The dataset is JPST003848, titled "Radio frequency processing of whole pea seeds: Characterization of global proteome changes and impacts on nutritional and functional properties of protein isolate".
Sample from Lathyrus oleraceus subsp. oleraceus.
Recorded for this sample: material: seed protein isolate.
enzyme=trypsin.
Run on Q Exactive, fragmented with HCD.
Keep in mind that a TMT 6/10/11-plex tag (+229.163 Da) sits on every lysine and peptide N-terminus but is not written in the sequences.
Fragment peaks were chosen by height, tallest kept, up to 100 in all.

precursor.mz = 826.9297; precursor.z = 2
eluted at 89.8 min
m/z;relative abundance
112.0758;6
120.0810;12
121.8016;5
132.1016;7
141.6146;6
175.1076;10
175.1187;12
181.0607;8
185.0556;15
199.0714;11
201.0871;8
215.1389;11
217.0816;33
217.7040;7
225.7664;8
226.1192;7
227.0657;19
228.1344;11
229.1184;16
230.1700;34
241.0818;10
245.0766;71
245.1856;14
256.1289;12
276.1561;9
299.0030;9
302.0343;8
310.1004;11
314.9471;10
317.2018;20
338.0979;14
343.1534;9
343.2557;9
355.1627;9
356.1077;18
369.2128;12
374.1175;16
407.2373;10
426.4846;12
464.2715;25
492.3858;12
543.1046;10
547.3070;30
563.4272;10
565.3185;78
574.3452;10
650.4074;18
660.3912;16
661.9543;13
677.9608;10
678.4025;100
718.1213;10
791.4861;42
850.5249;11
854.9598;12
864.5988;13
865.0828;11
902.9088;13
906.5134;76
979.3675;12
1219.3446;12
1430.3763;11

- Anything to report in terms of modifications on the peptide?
  Modifications to report: none.

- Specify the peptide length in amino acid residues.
  A total of 12 residues.

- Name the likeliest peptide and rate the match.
  SFTLLDEEDELI, 99%

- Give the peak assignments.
  120.0810 immonium F, 132.1016 y1, 230.1700 whole tag, 245.1856 y2, 317.2018 b1, 356.1077 DEE-H2O internal, 374.1175 DEE internal, 464.2715 b2, 547.3070 b3-H2O, 565.3185 b3, 650.4074 a4, 660.3912 b4-H2O, 678.4025 b4, 791.4861 b5, 906.5134 b6

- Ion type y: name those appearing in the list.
  y1 and y2.

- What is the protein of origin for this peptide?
  V-type proton ATPase subunit a (KIW84_074228, A0A9D4VTH7, Pisum sativum), residues 810 to 821.